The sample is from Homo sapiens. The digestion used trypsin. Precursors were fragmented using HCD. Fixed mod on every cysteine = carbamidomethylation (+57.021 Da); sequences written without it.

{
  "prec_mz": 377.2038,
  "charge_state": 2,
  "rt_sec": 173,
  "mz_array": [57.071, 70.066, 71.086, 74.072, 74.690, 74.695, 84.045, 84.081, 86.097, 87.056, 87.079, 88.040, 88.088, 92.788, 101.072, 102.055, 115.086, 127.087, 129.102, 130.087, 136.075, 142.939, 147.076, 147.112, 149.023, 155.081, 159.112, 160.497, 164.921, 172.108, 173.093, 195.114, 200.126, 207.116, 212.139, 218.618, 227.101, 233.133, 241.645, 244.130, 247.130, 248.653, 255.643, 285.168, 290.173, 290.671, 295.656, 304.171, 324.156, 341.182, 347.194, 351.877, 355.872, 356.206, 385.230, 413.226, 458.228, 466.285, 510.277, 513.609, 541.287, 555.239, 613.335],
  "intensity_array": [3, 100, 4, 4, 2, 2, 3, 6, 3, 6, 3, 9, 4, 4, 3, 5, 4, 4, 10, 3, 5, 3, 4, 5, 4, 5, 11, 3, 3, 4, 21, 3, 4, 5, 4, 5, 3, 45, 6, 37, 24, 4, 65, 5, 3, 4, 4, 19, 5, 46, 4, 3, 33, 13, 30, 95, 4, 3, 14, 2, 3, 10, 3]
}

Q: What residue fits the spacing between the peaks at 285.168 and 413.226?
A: The spacing comes out at 128.058. That corresponds to glutamine (Q), residue mass 128.059.

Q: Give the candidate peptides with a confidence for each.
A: GR(+14.02)GQPPQ
How sure: highly likely

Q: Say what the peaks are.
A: immonium P at 70.07; immonium Q-NH3 at 84.05; immonium Q at 101.07; y1 at 147.08; internal PP at 195.11; b4++ at 207.12; y2-NH3 at 227.10; y2 at 244.13; b5-NH3++ at 247.13; b5++ at 255.64; b3 at 285.17; b6-NH3++ at 295.66; b6++ at 304.17; y3-NH3 at 324.16; y3 at 341.18; internal R(+14.02)GQ at 356.21; a4 at 385.23; b4 at 413.23; b5 at 510.28

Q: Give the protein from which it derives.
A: Putative ribosomal protein eS10-like (RPS10P5, Q9NQ39), residues 170 to 176 (shared; other genes: 1).

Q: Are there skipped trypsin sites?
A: No missed cleavages.